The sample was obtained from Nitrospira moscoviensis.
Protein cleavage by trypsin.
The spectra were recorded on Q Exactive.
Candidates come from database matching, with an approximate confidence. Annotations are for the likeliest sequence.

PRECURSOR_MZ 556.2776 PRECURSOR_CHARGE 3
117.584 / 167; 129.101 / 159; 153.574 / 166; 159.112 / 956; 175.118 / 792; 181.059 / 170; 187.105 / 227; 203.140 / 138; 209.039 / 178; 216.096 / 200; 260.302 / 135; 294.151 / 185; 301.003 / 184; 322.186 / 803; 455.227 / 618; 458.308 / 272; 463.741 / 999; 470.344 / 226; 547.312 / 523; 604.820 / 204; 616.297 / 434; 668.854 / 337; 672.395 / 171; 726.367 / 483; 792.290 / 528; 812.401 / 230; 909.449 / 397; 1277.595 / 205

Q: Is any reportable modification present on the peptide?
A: None.

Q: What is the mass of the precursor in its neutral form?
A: 1665.811 Da, calculated as (m/z − 1.00728) × 3.

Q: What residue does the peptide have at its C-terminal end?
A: Arginine (R)

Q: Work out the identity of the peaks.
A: 175.12 [y1], 458.31 [y4], 672.40 [y6], 547.31 [y9²⁺], 604.82 [y10²⁺], 668.85 [y11²⁺], 726.37 [y12²⁺], 216.10 [b2]

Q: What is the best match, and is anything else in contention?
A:
1) SQDQDHQRVDAVLR (99%)

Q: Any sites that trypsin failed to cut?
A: Missed cleavages: 1; C-terminal to R8.

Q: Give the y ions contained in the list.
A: y1, y4, y6, y9, y10, y11 and y12.